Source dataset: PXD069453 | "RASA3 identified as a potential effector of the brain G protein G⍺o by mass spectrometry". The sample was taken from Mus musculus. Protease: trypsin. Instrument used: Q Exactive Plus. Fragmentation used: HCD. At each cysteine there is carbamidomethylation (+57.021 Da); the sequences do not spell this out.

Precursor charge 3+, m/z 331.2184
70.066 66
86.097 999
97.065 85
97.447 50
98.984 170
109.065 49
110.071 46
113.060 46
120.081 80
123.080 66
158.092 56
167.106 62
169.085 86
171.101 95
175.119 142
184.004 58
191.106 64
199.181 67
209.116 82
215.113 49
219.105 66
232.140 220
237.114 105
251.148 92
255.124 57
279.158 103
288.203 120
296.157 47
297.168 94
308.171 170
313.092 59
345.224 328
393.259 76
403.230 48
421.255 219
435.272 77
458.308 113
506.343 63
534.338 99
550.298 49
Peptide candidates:
1. IHGLILLGR (0.99)
Molecular formula: C46H82N14O10
Precursor error: -0.5 ppm
Intensity explained: 58%
Cleavages seen: 7 of 8
Explained peaks: 175.119 (y1); 232.140 (y2); 345.224 (y3); 458.308 (y4); 251.148 (b2); 308.171 (b3); 421.255 (b4); 534.338 (b5); 158.092 (y1-NH3); 215.113 (y2-NH3); 393.259 (a4); 506.343 (a5); 86.097 (Imm-L/I); 110.071 (Imm-H)